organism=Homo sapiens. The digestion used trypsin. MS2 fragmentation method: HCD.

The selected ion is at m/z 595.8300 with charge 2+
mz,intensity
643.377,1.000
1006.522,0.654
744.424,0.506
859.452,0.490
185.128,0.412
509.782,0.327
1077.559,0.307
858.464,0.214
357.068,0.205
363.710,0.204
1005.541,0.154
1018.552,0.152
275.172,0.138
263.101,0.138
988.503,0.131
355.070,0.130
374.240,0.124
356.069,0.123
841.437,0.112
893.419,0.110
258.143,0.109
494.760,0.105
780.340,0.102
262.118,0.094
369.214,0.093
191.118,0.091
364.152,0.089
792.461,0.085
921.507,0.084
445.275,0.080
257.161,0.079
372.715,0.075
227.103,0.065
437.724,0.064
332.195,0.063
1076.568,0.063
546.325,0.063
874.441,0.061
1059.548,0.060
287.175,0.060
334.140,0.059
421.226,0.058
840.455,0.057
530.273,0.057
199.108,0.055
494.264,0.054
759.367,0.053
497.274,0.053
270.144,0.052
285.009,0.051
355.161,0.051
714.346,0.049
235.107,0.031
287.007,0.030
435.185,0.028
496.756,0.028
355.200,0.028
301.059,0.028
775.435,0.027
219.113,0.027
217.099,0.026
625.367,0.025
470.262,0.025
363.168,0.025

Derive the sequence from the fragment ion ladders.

Charge 2+ and m/z 595.8300 put the neutral mass of the precursor at 1189.645 Da.

y ladder, starting at 19.018 for water plus a proton, read from the C-terminus:
y2 275.172: +256.154 = a gap consistent with K + Q
y3 374.240: +99.068 = V
y4 445.275: +71.035 = A
y5 546.325: +101.050 = T
y6 643.377: +97.052 = P
y7 744.424: +101.047 = T
y8 859.452: +115.028 = tentatively D
y9 1006.522: +147.070 = F
y10 1077.559: +71.037 = A
What is left from the last y ion to MH+: 113.09 = L/I

Starting from a proton (1.007), the b series reads from the N-terminus:
b2 185.128: +184.121 = a gap consistent with A + L/I
b3 332.195: +147.067 = F

Together the steps give LAF[gap 115.028]TPTAV[gap 256.154], with each open stretch written as its mass. L = Leu or Ile.

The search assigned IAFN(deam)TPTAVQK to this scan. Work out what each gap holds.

115.028 = N(deam) (calculated 115.027)
256.154 = QK (calculated 256.154)
The peptide's calculated mass is 1189.634 Da.

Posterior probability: 90%
Alternative assignments: IAFNTPTAVQK at M+1 (prob. 5%)
Peak assignments for the first candidate: {"185.128": "b2", "191.118": "int AF-CO", "199.108": "int TP", "219.113": "int AF", "235.107": "int FN(deam)-CO", "257.161": "y2-H2O", "258.143": "y2-NH3", "263.101": "int FN(deam)", "270.144": "int PTA", "275.172": "y2", "332.195": "b3", "334.140": "int AFN(deam)", "363.710": "y7-H2O 2+", "364.152": "int FN(deam)T", "369.214": "int PTAV", "372.715": "y7 2+", "374.240": "y3", "421.226": "y8-H2O 2+", "435.185": "int AFN(deam)T", "445.275": "y4", "494.760": "y9-H2O 2+", "497.274": "int PTAVQ", "530.273": "y10-H2O 2+", "546.325": "y5", "625.367": "y6-H2O", "643.377": "y6", "744.424": "y7", "841.437": "y8-H2O", "859.452": "y8", "988.503": "y9-H2O", "1006.522": "y9", "1059.548": "y10-H2O", "1077.559": "y10"}